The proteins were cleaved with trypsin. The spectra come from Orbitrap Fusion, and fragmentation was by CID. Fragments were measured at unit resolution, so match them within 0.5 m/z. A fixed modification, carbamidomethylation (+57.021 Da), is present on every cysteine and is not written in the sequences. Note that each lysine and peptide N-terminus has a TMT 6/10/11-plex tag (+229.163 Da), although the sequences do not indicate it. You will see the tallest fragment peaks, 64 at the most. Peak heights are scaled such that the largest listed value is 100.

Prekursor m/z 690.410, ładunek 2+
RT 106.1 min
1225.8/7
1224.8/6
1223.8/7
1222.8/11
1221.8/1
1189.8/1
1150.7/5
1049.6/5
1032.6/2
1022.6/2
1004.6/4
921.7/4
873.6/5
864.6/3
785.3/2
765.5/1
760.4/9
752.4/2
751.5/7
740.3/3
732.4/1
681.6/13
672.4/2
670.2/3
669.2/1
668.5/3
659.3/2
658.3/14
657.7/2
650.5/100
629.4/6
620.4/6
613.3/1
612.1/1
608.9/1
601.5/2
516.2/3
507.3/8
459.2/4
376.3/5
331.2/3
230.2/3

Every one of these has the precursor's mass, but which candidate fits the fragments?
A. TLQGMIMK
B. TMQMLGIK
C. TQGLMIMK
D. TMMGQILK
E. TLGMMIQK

Answer: C
The b and y ions that match come to 10 for A, 5 for B, 14 for C, 5 for D and 4 for E.

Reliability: confident, 99%
Explained peaks: 331.2 is b1 | 376.3 is y1 | 459.2 is b2 | 507.3 is y2 | 516.2 is b3 | 601.5 is a4 | 620.4 is y3 | 629.4 is b4 | 681.6 is prec-H2O++ | 751.5 is y4 | 752.4 is y4 isotope | 760.4 is b5 | 864.6 is y5 | 873.6 is b6 | 921.7 is y6 | 1004.6 is b7 | 1049.6 is y7